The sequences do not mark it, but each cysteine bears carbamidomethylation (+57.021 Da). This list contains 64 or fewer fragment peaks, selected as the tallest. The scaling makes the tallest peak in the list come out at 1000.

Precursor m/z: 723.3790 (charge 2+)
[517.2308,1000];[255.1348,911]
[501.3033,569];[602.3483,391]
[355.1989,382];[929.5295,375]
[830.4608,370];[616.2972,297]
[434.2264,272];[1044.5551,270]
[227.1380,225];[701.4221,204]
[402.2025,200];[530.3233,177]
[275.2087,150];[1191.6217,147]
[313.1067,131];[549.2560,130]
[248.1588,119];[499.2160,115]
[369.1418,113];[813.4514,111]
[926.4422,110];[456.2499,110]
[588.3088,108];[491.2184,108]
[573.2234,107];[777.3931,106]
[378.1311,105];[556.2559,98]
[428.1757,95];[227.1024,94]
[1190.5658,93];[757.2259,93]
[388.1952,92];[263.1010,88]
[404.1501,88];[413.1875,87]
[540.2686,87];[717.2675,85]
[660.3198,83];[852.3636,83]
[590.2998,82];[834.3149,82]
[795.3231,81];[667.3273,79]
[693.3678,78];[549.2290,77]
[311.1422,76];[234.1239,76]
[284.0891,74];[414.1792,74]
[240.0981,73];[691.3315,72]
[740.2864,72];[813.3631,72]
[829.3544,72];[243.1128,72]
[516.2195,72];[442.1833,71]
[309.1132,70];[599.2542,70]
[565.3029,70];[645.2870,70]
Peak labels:
y2	275.2087
y4	501.3033
y5	602.3483
y6	701.4221
y7	830.4608
y8	929.5295
y9	1044.5551
y10	1191.6217
b2	255.1348
b3	402.2025
b4	517.2308
b5	616.2972
b4-H2O	499.2160
a2	227.1380
internal-PE	227.1024
internal-DF	263.1010
internal-PEK	355.1989
internal-DFD	378.1311
Suggested sequence: [Delta:H(2)C(2)]-IDFDVEVTPEKK [0.85]
Modified residues: an acetaldehyde adduct on the N-terminus
Precursor mass error: -1.0 ppm
Bond coverage: 8 of 11
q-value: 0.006
Order taken from the database: I1-D2, P9-E10

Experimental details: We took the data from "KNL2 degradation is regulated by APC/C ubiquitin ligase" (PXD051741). Sample from Arabidopsis thaliana. The sample: extract: IgG bead affinity purification, in-gel tryptic digest. The protein sample was treated with trypsin for digestion. The data come from maXis.